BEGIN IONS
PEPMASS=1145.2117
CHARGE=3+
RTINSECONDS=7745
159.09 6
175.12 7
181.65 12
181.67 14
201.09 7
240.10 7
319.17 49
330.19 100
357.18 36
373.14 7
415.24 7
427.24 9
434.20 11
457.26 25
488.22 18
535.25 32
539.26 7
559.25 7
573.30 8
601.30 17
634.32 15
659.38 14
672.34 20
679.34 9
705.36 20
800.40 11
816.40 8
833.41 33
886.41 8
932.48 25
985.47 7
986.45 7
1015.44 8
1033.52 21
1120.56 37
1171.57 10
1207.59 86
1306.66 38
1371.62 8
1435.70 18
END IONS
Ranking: {"VEQMIAQGQWAEAQDELAEVSSTVQAVTDGSR": "99%"}
PTMs: none | Molecular formula: C143H229N41O55S | Error: +0.9 ppm | Matched intensity: 70% | Bond coverage: 21 of 31 | From protein: Anti-sigma-D factor RsdA (rsdA, P9WJ71) | Order not shown by the fragments: V1-Q3, G8-Q9, A11-E12, A13-A18, G30-S31
Peak assignments:
159.09 W immonium
175.12 y1
201.09 internal AE
319.17 y3
357.18 b3
373.14 internal QDE
434.20 y4
488.22 b4
535.25 y5
601.30 b5
634.32 y6
672.34 b6
705.36 y7
800.40 b7
816.40 y8-NH3
833.41 y8
932.48 y9
985.47 b9
1033.52 y10
1120.56 y11
1171.57 b10
1207.59 y12
1306.66 y13
1371.62 b12
1435.70 y14

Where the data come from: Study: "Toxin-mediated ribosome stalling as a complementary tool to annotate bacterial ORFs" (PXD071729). In terms of species, the sample is from Mycobacterium tuberculosis H37Rv. The digest was prepared with trypsin. Acquired on Orbitrap Eclipse.